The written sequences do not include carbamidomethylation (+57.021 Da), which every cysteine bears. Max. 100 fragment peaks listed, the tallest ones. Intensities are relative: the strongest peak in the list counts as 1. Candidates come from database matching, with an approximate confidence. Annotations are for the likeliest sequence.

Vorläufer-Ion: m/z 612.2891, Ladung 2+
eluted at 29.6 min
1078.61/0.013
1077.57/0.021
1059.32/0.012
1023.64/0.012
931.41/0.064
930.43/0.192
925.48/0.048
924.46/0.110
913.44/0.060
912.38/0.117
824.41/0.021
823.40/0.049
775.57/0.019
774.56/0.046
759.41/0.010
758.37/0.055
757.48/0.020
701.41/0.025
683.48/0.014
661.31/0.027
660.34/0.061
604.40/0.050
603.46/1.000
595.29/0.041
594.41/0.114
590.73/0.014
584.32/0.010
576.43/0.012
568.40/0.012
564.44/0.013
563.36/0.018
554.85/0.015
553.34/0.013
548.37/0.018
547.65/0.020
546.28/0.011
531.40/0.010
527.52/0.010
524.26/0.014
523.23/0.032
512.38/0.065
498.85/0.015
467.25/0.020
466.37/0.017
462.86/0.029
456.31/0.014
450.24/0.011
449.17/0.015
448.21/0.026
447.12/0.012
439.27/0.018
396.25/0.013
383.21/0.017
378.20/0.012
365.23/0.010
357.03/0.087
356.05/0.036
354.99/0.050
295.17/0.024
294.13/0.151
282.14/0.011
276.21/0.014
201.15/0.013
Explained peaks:
y2	294.13
y7++	462.86
y8++	512.38
y4	523.23
y4 M+1	524.26
precursor-H2O++	603.46
y5	660.34
y5 M+1	661.31
b6	701.41
y6	823.40
y6 M+1	824.41
b8-H2O	912.38
y7	924.46
y7 M+1	925.48
b8	930.43
b8 M+1	931.41
Plausible peptides: {"EAVTYHNDFK": "99%"}
Cleavages seen: 6 of 9; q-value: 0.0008; Source protein: tRNA-2-methylthio-N(6)-dimethylallyladenosine synthase (miaB, O31778); Residues: 45-54; Order taken from the database: E1-A2, N7-D8, F9-K10

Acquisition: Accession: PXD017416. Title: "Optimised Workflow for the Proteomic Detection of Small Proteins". In terms of species, the sample is from Bacillus subtilis subsp. subtilis str. 168. Recorded for this sample: strain: 168 trp+; material: cells; extract: trypsin digest; method: LTQ Orbitrap Elite, CID. The protease here was trypsin. The method of fragmentation was CID. Fragment masses are of low resolution, good to about 0.5 m/z.